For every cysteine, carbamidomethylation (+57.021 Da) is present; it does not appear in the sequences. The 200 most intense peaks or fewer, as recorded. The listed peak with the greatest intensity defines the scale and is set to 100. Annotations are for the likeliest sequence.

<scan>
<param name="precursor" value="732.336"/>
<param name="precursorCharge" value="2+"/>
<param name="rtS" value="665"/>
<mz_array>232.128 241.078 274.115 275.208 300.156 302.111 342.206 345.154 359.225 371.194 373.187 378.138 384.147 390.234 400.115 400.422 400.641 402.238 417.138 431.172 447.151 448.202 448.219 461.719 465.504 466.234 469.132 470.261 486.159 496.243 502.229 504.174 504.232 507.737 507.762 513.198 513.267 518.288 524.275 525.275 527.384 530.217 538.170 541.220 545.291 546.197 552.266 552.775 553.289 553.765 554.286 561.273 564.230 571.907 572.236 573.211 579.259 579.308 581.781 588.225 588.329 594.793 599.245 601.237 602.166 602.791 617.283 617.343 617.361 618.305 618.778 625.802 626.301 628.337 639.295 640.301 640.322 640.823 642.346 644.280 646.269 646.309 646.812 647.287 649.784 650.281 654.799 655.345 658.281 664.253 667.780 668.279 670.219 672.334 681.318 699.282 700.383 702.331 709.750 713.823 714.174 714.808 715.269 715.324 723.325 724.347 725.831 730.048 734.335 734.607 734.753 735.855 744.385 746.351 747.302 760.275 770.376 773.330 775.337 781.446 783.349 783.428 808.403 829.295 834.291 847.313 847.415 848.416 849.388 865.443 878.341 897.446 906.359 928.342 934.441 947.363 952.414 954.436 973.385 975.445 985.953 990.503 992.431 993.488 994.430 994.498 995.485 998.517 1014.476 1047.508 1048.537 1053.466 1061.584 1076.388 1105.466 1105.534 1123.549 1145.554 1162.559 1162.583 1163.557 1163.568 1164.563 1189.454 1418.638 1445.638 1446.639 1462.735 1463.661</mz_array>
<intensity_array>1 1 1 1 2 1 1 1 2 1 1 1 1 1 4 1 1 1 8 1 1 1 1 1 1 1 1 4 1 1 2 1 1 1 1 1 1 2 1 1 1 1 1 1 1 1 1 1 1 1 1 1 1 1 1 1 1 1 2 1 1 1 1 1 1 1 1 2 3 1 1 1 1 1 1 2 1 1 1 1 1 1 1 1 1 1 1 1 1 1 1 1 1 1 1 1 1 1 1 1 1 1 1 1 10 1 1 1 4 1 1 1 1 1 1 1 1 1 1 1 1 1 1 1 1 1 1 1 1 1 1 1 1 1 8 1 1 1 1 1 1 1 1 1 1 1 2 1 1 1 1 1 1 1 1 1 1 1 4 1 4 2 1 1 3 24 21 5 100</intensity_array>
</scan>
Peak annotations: 275.208 [y2], 390.234 [y3], 518.288 [y4], 617.361 [y5], 847.415 [y7], 934.441 [y8], 1047.508 [y9], 524.275 [y9^2], 1162.559 [y10], 581.781 [y10^2], 639.295 [y11^2], 302.111 [b2], 417.138 [b3], 530.217 [b4], 847.313 [b7], 1189.454 [b10], 599.245 [b5-18], 829.295 [b7-18], 274.115 [a2], 502.229 [a4], 723.325 [precursor-18^2], 1463.661 [precursor], 1163.557 [y10 isotope], 1163.568 [y10 isotope], 1164.563 [y10 2nd isotope]
Potential peptides:
#1 WDDISDDVQDKK | 0.99
Formula: C62H94N16O25
Theoretical neutral mass: 1462.6576 Da
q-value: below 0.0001
Protein match: Lysophospholipase 1 (PLB1, P39105)
Neutral mass: 1462.657 Da
Residues the ladder does not order: none

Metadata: Sample species: Saccharomyces cerevisiae. The sample: strain: BY4741; material: isolated vacuoles; genotype: vps35 deletion; time: stationary phase. The protease used was trypsin. The experiment used timsTOF Pro as its mass spectrometer.